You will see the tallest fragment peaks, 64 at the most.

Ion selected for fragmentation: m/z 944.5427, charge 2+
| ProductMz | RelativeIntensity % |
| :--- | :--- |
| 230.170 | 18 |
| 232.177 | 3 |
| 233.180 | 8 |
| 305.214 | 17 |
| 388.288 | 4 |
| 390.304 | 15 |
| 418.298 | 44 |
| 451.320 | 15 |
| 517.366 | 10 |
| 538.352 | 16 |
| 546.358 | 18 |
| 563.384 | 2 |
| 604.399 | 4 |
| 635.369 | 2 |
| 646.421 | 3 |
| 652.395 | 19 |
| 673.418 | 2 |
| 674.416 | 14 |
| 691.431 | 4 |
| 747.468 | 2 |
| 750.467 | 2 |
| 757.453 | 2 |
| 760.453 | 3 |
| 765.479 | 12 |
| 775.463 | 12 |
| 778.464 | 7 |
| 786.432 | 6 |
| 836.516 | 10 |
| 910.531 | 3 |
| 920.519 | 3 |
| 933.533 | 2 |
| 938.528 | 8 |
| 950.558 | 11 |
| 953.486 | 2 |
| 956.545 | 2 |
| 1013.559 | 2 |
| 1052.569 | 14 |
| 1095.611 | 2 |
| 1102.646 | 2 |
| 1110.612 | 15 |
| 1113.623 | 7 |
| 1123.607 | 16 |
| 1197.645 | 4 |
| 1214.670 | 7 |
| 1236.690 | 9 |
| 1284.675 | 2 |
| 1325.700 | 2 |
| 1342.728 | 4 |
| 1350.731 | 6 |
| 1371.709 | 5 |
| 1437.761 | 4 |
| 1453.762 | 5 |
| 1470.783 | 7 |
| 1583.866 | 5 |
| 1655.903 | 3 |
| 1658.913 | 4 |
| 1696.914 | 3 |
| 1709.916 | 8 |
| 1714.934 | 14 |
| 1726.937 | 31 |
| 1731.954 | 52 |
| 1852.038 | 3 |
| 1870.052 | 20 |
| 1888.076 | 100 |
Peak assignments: tag ion at 305.214, a1 at 390.304, b1 at 418.298, y1 at 451.320, y2 at 538.352, b2 at 546.358, y3-NH3 at 635.369, a3 at 646.421, y3 at 652.395, b3 at 674.416, y4-H2O at 747.468, b4-H2O at 757.453, y4 at 765.479, b4 at 775.463, y5 at 836.516, a5 at 910.531, b5-H2O at 920.519, y6-NH3 at 933.533, b5 at 938.528, y6 at 950.558, b6 at 1052.569, y7-H2O at 1095.611, y7 at 1113.623, b7 at 1123.607, y8-NH3 at 1197.645, y8 at 1214.670, b8 at 1236.690, y9-NH3 at 1325.700, y9 at 1342.728, b9 at 1350.731, b10 at 1437.761, y10-NH3 at 1453.762, y10 at 1470.783, p at 1888.076
Putative IDs:
1) (tmtpro)-LQQTYNALNSK(tmtpro) (confidence 0.99)
PTMs: a TMTpro tag on the N-terminus and a TMTpro tag on K11
Elemental formula: C71[13C]14H140N18[15N]4O25
Mass error: -0.1 ppm
Share of listed intensity explained: 63%
Backbone bonds with an ion: 10 of 10
Protein match: Ras GTPase-activating-like protein IQGAP1 isoform X1 (IQGAP1, A0A9F2WI77)
Protein's organism: Python bivittatus
Neutral mass: 1887.071 Da

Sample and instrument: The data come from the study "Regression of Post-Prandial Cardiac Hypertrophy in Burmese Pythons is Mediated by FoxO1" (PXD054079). The biological material was derived from Python bivittatus. Experimental condition: material: heart ventricle tissue; mixed: pooled feeding timepoints (TMT multiplex). Protein cleavage by trypsin. The measurements were made on Q Exactive HF-X. These are deconvoluted peaks, so an ion of higher charge, the precursor included, can appear at its 1+ m/z.